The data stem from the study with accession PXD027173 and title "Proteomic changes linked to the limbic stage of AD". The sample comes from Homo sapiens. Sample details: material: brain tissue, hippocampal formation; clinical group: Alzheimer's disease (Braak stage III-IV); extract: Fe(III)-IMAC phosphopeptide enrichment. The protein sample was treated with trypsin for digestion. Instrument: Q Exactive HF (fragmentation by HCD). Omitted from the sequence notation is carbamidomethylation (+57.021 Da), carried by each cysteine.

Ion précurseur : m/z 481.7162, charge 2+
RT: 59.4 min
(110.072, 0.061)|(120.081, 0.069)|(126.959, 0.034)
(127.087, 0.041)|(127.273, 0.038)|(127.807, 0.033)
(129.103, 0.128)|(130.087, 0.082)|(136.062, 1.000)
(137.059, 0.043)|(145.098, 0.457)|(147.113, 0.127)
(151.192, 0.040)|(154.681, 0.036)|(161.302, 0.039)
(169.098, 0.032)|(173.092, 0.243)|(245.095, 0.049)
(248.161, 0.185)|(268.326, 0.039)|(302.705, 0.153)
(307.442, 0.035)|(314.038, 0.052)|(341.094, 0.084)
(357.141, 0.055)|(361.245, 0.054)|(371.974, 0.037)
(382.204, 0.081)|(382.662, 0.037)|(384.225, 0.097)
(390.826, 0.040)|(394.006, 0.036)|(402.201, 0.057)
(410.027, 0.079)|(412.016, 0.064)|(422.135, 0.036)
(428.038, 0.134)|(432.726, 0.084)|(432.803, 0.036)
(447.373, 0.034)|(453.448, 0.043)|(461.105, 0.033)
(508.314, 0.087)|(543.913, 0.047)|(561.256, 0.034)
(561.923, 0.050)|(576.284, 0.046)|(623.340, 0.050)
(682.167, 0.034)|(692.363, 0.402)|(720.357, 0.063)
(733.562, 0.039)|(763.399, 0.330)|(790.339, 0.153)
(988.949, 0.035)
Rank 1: TAS(ph)DFITK, 0.99
Monoisotopic mass: 961.4158 Da | Mass error: +2.1 ppm | Explained intensity: 47% | Cleavages seen: 6 of 7 | Source protein: Gelsolin (GSN, P06396) | Taxon: Homo sapiens | Measured neutral mass: 961.418 Da | Residues the ladder does not order: T1-A2
Assignments: 145.098 [a2] | 692.363 [y6-H3PO4] | 763.399 [y7-H3PO4] | 173.092 [b2] | 248.161 [y2] | 790.339 [y6] | 129.103 [y1-H2O] | 147.113 [y1] | 508.314 [y4] | 432.726 [precursor-H3PO4^2+] | 130.087 [y1-NH3] | 382.204 [y7-H3PO4^2+] | 120.081 [Imm-F] | 357.141 [b4-H3PO4] | 361.245 [y3] | 623.340 [y5]